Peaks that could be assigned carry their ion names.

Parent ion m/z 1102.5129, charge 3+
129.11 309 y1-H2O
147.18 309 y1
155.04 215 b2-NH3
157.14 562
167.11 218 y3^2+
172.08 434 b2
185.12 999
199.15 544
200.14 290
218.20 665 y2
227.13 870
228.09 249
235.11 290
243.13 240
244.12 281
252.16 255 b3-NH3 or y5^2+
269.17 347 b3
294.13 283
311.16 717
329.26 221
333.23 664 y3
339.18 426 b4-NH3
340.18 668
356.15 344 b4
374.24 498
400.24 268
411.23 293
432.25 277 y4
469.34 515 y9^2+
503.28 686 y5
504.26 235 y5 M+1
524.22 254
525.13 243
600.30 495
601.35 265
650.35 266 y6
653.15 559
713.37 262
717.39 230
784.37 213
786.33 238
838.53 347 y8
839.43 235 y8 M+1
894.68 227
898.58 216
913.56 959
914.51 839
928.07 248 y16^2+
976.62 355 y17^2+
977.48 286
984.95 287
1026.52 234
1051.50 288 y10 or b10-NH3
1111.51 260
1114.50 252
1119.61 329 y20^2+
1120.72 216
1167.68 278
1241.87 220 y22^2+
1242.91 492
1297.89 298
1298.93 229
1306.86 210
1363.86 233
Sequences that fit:
* GNPSPELEMIANTPHAYWMDNVSTFAVDAK, 99%
Chemical formula: C146H217N37O47S2 | Theoretical neutral mass: 3304.5169 Da | Mass error: -0.0 ppm | Intensity explained: 34% | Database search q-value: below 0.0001

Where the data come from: Organism: Mycolicibacterium smegmatis. Cells grown in 7H9 to OD600 0.8, lysed by lysozyme, bead-beating and sonication; proteins run briefly on SDS-PAGE, in-gel trypsin digestion; nanoLC on Orbitrap Fusion, HCD, label-free. Conditions of this sample: material: whole cells; medium: Middlebrook 7H9; time: mid-exponential phase (OD600 0.8); genotype: nagA deletion mutant. Digestion of the proteins employed trypsin. The mass spectrometer used for acquisition was Orbitrap Fusion. Fragments were measured at unit resolution, so match them within 0.5 m/z.